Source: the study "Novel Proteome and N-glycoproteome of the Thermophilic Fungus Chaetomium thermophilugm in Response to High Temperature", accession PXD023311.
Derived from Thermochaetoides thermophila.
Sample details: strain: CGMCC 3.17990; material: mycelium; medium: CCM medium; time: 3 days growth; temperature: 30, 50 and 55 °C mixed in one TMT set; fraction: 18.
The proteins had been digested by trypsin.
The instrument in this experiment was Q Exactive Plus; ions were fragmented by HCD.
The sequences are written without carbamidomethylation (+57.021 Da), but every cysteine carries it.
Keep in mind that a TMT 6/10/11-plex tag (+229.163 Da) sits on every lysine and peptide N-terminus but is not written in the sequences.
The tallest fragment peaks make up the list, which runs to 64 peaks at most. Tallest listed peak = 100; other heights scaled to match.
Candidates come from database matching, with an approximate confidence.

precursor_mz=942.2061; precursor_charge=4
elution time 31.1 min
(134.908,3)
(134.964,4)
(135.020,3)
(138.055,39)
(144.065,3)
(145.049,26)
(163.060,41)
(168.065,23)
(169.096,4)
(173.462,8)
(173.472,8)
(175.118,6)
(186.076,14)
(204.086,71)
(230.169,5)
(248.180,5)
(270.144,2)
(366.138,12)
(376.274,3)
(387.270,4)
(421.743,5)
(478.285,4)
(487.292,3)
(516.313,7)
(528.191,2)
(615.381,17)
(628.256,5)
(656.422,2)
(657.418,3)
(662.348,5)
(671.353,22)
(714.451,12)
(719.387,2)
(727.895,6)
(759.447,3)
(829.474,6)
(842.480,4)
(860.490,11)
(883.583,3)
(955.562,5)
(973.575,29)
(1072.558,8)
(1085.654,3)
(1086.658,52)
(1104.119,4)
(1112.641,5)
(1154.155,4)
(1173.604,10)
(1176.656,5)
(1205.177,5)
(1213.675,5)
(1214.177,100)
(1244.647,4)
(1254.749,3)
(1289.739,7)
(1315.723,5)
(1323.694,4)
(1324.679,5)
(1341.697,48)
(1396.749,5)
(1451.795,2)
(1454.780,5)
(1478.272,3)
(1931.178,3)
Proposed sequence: VN[Glycan:HexNAc2Hex7]ITILPATENDVVEIVR picked at isotope +1 (confidence 90%)
PTMs: an N-glycan of composition HexNAc2Hex7 on N2
Chemical formula: C154[13C]4H267N26[15N]O76
Calculated mass: 3763.7963 Da
Matched intensity: 64%
From protein: Putative FAD binding protein (CTHT_0046740, G0S9Q6)
Neutral mass: 3764.795 Da (M+1 peak)
Fragment matches: 138.055 (HexNAc fragment oxonium), 144.065 (HexNAc fragment oxonium), 168.065 (HexNAc-2H2O oxonium), 169.096 (internal PA), 175.118 (y1), 186.076 (HexNAc-H2O oxonium), 204.086 (HexNAc oxonium), 230.169 (intact tag), 270.144 (internal PAT), 366.138 (HexHexNAc oxonium), 387.270 (y3), 516.313 (y4), 528.191 (Hex2HexNAc oxonium), 615.381 (y5), 628.256 (internal PATEND), 657.418 (b4), 662.348 (y12-H2O^2+), 671.353 (y12^2+), 714.451 (y6), 719.387 (y13-NH3^2+), 727.895 (y13^2+), 829.474 (y7), 883.583 (b6), 1072.558 (y9), 1112.641 (Y0^2+), 1173.604 (y10), 1214.177 (Y1^2+), 1244.647 (y11), 1315.723 (Y2^2+), 1323.694 (y12-H2O), 1324.679 (y12-NH3), 1341.697 (y12), 1396.749 (Y3^2+), 1454.780 (y13)